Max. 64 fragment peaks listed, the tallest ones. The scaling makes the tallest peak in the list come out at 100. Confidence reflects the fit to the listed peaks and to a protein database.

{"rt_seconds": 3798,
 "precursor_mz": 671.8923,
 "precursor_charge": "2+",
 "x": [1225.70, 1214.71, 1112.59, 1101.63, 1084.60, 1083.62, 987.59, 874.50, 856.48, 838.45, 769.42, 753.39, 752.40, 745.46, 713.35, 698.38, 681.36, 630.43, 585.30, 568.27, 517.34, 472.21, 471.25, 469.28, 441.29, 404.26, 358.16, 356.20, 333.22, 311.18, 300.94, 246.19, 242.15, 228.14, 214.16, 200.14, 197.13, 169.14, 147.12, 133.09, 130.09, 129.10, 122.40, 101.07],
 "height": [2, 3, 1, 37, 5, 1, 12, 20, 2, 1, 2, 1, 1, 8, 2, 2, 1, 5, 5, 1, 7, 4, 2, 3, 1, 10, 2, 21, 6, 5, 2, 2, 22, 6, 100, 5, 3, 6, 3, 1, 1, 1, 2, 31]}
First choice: [+57.0215]-ALNIEDIIASVK
Match probability: 0.70
Neutral mass: 1341.770 Da
Ion assignments:
- 101.07: a1
- 129.10: y1-H2O
- 130.09: y1-NH3
- 147.12: y1
- 200.14: internal-LN-CO
- 214.16: a2
- 228.14: internal-LN
- 242.15: b2
- 246.19: y2
- 333.22: y3
- 356.20: b3
- 358.16: internal-IED
- 404.26: y4
- 441.29: a4
- 469.28: b4
- 471.25: internal-IEDI
- 472.21: internal-NIED
- 517.34: y5
- 630.43: y6
- 713.35: b6
- 745.46: y7
- 874.50: y8
- 987.59: y9
- 1083.62: y10-H2O
- 1084.60: y10-NH3
- 1101.63: y10
- 1214.71: y11

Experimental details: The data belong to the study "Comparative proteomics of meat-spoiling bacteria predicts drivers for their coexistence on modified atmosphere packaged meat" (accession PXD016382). Enzymatic digestion was performed using trypsin. Recorded with HCD fragmentation (instrument: Q Exactive HF-X).